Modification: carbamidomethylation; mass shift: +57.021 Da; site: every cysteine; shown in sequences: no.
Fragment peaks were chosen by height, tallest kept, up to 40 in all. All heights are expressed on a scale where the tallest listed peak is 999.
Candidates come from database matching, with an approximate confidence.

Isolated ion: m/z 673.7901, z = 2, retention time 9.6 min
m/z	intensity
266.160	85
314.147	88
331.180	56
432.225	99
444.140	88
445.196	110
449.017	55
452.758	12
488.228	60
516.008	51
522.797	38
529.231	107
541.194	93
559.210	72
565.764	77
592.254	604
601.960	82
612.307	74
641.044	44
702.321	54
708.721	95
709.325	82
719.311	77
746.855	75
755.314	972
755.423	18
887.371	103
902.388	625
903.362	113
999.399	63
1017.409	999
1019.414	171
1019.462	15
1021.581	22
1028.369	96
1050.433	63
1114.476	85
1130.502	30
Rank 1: DTLDFYCQER
Reliability: 99%
Competing matches: none
Chemical formula: C57H83N15O21S; Monoisotopic mass: 1345.5609 Da; Error: +3.5 ppm; Bond coverage: 6 of 9; Protein match: Tektin-like protein 1 (Tektl1, Q9D4K7); Position in protein: 232-241; Precursor neutral mass: 1345.566 Da; Residues whose order the peaks leave open: D1-T2, Q8-R10
Peaks accounted for:
432.225 y3
445.196 b4
565.764 y8 2+
592.254 b5
755.314 b6
902.388 y6
999.399 y7-H2O
1017.409 y7
1130.502 y8

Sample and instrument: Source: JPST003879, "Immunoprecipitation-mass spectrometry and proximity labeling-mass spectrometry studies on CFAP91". In terms of species, the sample is from Mus musculus. Digestion protease: trypsin.